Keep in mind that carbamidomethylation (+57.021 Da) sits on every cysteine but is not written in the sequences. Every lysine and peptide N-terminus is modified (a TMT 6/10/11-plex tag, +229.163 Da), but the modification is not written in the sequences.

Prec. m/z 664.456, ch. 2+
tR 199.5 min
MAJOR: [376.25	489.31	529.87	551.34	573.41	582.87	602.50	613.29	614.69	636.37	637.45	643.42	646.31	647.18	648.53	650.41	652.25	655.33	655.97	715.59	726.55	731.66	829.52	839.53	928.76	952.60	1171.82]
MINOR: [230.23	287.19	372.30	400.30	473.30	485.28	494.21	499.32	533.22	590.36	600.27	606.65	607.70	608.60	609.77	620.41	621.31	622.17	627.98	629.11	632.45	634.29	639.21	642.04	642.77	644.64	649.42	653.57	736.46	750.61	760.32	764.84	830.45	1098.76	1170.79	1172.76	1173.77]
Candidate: GIVNLILK - 0.99
Modifications: only the fixed ones
Monoisotopic mass: 1326.9005 Da
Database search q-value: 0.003
Organism: Rattus norvegicus
Neutral mass: 1326.897 Da
Residues whose order the peaks leave open: none
Fragment assignments: 287.19 b1 | 372.30 a2 | 376.25 y1 | 400.30 b2 | 489.31 y2 | 499.32 b3 | 602.50 y3 | 613.29 b4 | 655.33 parent-18^2 | 715.59 y4 | 726.55 b5 | 829.52 y5 | 830.45 y5 13C | 839.53 b6 | 928.76 y6 | 952.60 b7

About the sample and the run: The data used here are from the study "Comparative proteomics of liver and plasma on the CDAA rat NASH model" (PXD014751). The sample was prepared from Rattus norvegicus. Conditions of this sample: strain: Han Wistar (RjHan:WI); time: 12 weeks on diet; diet: CDAA and CSAA animals mixed in one TMT plex. Digest: trypsin. MS instrument: Orbitrap Fusion Lumos | fragmentation: CID. Fragment masses are of low resolution, good to about 0.5 m/z.